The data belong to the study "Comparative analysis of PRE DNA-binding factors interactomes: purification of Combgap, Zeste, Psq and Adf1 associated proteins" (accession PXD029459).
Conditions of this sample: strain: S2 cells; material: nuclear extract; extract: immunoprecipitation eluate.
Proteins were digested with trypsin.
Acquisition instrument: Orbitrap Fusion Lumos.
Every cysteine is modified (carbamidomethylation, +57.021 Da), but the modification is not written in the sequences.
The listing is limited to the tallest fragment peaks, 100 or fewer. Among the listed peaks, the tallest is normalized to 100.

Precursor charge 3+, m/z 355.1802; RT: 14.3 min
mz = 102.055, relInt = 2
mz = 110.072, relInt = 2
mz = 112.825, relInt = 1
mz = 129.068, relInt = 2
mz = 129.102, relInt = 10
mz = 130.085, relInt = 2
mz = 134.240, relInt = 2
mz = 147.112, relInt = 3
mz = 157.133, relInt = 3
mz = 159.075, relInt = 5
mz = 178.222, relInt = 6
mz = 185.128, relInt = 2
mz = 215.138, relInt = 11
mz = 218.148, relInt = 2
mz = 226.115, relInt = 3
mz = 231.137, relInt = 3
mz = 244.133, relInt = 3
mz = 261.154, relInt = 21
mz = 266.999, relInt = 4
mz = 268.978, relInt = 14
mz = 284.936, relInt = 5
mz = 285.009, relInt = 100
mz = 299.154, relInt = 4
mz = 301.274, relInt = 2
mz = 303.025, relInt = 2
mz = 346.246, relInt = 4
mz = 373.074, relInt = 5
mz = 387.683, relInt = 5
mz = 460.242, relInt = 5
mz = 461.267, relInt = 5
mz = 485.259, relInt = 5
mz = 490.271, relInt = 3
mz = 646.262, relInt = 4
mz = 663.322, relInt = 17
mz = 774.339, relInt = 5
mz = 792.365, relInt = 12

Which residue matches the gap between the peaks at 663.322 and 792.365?
The gap comes to 129.043. The residue that fits is glutamate (E), residue mass 129.043.

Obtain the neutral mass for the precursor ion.
1062.519 Da, i.e. (m/z − 1.00728) × 3.

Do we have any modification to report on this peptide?
Nope.

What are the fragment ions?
{"102.055": "imm(E)", "129.102": "y1-H2O", "130.085": "y1-NH3", "147.112": "y1", "159.075": "b2", "218.148": "y2", "231.137": "y4++", "387.683": "y7-H2O++", "461.267": "y4", "663.322": "y6", "792.365": "y7"}

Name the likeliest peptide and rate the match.
- SALESDDKAK (99%)

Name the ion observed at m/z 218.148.
m/z: 218.148 | Ion: y2 | Description: the last 2 residues (AK), charge 1+